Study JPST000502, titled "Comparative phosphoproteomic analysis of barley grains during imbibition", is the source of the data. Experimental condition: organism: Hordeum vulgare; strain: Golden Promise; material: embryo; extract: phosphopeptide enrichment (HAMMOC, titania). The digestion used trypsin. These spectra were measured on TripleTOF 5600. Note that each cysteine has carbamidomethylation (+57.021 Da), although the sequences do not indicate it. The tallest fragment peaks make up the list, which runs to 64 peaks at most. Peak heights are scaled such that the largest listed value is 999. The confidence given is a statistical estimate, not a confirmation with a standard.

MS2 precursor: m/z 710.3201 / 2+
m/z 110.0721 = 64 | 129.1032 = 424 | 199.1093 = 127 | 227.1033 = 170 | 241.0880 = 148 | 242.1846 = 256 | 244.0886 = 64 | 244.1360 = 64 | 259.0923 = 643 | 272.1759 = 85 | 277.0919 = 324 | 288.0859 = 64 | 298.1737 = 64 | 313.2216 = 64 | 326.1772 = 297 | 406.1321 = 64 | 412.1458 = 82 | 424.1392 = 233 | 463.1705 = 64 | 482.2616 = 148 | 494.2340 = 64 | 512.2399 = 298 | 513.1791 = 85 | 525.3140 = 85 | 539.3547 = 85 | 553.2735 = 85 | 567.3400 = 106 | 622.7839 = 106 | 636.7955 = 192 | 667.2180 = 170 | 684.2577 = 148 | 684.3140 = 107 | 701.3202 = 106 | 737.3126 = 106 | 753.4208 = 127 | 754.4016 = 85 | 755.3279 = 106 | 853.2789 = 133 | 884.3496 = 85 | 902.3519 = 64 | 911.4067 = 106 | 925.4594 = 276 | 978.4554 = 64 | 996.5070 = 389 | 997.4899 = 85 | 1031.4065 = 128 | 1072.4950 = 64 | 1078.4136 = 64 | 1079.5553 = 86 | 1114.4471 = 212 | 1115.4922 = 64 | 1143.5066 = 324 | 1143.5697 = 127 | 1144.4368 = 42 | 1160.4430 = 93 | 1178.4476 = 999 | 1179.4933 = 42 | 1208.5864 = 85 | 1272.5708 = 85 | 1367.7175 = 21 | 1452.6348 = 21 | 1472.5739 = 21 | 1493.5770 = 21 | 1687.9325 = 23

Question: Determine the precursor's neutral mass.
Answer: Evaluating 2 × (m/z − 1.00728) gives 1418.626 Da.

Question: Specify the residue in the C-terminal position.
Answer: It is glutamate (E).

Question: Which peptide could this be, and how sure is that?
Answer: LKPEVADGDAM[Oxidation]EE 0.99

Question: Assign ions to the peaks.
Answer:
1178.4476	y11
259.0923	y2-H2O
996.5070	b10
925.4594	b9
242.1846	b2
424.1392	y3
1114.4471	y11-CH4SO
636.7955	b12 2+
227.1033	int PE
667.2180	y6
853.2789	y8
753.4208	b7
567.3400	b5
701.3202	precursor-H2O 2+
1160.4430	y11-H2O
539.3547	a5
1272.5708	b12
406.1321	y3-H2O

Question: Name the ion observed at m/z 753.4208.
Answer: The peak at m/z 753.4208 is the ion b7, which here means the first 7 residues (LKPEVAD), charge 1+.

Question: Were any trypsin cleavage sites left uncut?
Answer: No missed sites.